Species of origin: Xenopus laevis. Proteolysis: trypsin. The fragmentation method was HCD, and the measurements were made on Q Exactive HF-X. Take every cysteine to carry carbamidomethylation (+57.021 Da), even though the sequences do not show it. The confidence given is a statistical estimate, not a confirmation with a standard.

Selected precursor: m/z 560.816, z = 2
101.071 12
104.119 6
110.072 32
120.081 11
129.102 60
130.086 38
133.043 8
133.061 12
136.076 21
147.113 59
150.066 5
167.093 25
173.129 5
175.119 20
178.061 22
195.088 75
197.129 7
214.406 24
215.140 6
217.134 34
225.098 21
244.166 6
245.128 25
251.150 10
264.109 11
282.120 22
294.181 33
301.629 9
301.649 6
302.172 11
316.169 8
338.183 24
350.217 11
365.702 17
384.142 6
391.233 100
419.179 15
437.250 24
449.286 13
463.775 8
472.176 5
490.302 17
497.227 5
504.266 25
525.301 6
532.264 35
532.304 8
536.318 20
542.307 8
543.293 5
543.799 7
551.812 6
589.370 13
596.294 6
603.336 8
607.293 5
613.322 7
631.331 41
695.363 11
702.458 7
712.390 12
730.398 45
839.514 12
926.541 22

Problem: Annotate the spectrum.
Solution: 147.113 (y1 +K), 294.181 (y2 +F), 391.233 (y3 +P), 490.302 (y4 +V), 589.370 (y5 +V), 702.458 (y6 +I), 839.514 (y7 +H), 926.541 (y8 +S), 463.775 (y8++), 532.304 (y9++ +H), 195.088 (b2 +GH), 282.120 (b3 +S), 419.179 (b4 +H), 532.264 (b5 +I), 631.331 (b6 +V), 316.169 (b6++), 730.398 (b7 +V), 365.702 (b7++), 129.102 (y1-H2O), 130.086 (y1-NH3), 264.109 (b3-H2O), 613.322 (b6-H2O), 712.390 (b7-H2O), 167.093 (a2), 504.266 (a5), 603.336 (a6), 551.812 (precursor-H2O++), 197.129 (int VP), 217.134 (int PF-CO), 225.098 (int HS), 245.128 (int PF), 251.150 (int HI), 338.183 (int SHI), 350.217 (int HIV), 437.250 (int SHIV), 449.286 (int HIVV), 110.072 (imm(H)), 120.081 (imm(F))

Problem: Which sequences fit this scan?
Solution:
#1 GHSHIVVPFK - high, 99%

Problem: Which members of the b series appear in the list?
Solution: b2, b3, b4, b5, b6 and b7.